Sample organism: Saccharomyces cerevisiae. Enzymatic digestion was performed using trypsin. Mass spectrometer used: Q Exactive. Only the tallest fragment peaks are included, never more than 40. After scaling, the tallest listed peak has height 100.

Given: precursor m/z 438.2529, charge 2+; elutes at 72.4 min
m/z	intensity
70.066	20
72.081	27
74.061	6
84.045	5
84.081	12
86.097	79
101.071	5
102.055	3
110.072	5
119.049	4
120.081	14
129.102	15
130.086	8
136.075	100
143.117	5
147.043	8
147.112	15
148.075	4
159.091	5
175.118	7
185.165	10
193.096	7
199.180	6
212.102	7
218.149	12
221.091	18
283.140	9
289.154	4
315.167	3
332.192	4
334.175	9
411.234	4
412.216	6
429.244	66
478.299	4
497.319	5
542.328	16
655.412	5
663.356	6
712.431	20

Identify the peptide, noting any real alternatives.
YGLLPNAK
Probability correct: 99%

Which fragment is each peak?
| m/z | ion |
|---|---|
| 70.066 | imm(P) |
| 84.081 | imm(K-NH3) |
| 86.097 | imm(L/I) |
| 129.102 | y1-H2O |
| 130.086 | y1-NH3 |
| 136.075 | imm(Y) |
| 147.112 | y1 |
| 193.096 | a2 |
| 212.102 | internal PN |
| 218.149 | y2 |
| 221.091 | b2 |
| 283.140 | internal PNA |
| 315.167 | y3-NH3 |
| 332.192 | y3 |
| 334.175 | b3 |
| 411.234 | y4-H2O |
| 412.216 | y4-NH3 |
| 429.244 | y4 |
| 542.328 | y5 |
| 655.412 | y6 |
| 712.431 | y7 |